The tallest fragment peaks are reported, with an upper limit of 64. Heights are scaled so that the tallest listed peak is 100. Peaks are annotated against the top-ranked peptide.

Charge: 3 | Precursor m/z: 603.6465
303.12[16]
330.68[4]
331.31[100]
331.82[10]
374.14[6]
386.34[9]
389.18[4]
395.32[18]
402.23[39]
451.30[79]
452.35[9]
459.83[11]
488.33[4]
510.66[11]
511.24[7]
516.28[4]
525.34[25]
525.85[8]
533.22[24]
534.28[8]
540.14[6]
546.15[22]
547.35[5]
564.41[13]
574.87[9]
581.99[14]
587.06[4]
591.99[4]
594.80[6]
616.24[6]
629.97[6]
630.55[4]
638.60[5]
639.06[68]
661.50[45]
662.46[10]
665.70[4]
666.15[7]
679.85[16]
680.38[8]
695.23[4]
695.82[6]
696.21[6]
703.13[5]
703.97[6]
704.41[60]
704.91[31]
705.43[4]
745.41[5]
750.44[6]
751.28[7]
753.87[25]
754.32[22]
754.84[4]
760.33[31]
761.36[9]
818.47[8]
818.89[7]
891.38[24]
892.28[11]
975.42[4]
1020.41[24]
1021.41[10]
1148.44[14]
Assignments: 303.12 b2+, 331.31 y3++, 374.14 a3+, 395.32 y4++, 402.23 b3+, 451.30 y1+, 452.35 y1+ isotope, 459.83 y5++, 510.66 b8++, 525.34 y6++, 533.22 b4+, 534.28 b4+ isotope, 564.41 y2+, 574.87 b9++, 581.99 y7++, 629.97 y8-H2O++, 639.06 y8++, 661.50 y3+, 662.46 y3+ isotope, 679.85 b11++, 704.41 y9++, 753.87 y10++, 760.33 b6+, 761.36 b6+ isotope, 818.47 y11++, 891.38 b7+, 892.28 b7+ isotope, 1020.41 b8+, 1021.41 b8+ isotope, 1148.44 b9+
Match: [Acetyl]-MEVMNLMEQPIK[TMTpro] 0.99
Elemental formula: C72[13C]7H134N16[15N]2O23S3
Theoretical neutral mass: 1807.9207 Da
Precursor error: -1.7 ppm
Explained intensity: 75%
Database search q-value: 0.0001
Protein's organism: Homo sapiens

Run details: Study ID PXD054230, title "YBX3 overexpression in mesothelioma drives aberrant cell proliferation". Source species: Homo sapiens. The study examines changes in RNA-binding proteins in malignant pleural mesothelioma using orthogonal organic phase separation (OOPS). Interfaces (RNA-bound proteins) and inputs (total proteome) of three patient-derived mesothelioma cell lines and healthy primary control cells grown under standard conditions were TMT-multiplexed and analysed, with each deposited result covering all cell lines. Sample conditions: material: cultured cells; mixed conditions: mesothelioma patient-derived cell lines 7T, 8T, 13T and healthy primary control cells. Digestion: trypsin. Mass spectrometer Orbitrap Fusion Lumos, fragmentation CID. MS2 resolution: low (0.5 m/z tolerance).